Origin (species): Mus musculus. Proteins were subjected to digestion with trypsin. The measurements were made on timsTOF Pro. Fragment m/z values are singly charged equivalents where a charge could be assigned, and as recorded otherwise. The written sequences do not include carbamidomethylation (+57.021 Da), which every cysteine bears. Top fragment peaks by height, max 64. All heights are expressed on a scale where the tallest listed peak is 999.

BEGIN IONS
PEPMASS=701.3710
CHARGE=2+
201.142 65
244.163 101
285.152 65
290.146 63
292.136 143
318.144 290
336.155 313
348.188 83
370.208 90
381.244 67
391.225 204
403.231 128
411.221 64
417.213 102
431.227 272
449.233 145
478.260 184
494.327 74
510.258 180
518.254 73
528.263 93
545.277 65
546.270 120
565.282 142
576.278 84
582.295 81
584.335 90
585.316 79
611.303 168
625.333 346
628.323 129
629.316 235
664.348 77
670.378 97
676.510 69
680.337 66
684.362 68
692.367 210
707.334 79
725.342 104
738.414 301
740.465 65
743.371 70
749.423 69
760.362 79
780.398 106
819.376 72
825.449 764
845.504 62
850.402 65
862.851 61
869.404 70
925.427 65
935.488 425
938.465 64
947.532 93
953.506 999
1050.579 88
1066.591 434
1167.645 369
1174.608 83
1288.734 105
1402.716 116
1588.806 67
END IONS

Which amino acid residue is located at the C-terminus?
Lysine [K].

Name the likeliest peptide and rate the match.
SFTLQSLFSFPK
Probability correct: 0.99

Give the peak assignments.
y_2	244.163
y_4	478.260
y_5	625.333
y_6	738.414
y_7	825.449
y_8	953.506
y_9	1066.591
y_10	1167.645
y_10++	584.335
b_3	336.155
b_4	449.233
y_8-H2O	935.488
b_3-H2O	318.144
b_4-H2O	431.227
precursor-H2O++	692.367
int SLF	348.188

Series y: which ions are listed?
y2, y4, y5, y6, y7, y8, y9 and y10.

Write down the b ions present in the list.
b3 and b4.